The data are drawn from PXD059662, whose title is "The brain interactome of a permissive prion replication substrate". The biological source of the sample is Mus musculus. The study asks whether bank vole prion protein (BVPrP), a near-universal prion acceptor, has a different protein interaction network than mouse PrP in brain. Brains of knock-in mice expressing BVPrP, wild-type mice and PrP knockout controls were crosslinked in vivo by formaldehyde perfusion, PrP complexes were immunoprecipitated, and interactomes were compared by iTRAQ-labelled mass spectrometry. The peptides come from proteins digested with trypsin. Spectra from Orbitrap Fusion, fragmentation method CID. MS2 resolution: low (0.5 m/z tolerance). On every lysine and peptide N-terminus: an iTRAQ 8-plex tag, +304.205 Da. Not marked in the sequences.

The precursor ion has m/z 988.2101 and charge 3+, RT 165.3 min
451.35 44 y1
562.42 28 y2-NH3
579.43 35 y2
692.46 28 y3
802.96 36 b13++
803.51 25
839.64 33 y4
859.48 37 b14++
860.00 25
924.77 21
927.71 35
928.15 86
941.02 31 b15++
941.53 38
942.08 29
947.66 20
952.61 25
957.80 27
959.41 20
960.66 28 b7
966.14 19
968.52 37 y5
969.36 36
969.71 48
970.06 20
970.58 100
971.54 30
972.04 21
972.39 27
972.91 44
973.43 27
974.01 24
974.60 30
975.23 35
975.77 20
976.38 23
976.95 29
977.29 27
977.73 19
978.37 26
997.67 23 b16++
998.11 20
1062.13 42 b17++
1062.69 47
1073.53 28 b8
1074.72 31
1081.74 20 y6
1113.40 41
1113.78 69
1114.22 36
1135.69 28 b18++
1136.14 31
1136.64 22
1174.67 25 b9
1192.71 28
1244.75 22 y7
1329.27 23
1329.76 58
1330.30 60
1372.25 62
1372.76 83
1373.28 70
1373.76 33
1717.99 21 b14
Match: AVVGEEALTSDDLLYLEFLQK isolated at M+1
Confidence: 0.90
Could also be: nothing close
Modifications: only the fixed ones; Elemental formula: C121[13C]14H217N29[15N]2O42; Calculated monoisotopic mass: 2960.6208 Da; Intensity explained: 25%; Bond coverage: 11 of 20; Source protein: V-type proton ATPase subunit B, brain isoform (Atp6v1b2, P62814); Position in protein: 437-457; Order not shown by the fragments: A1-A7, S10-L13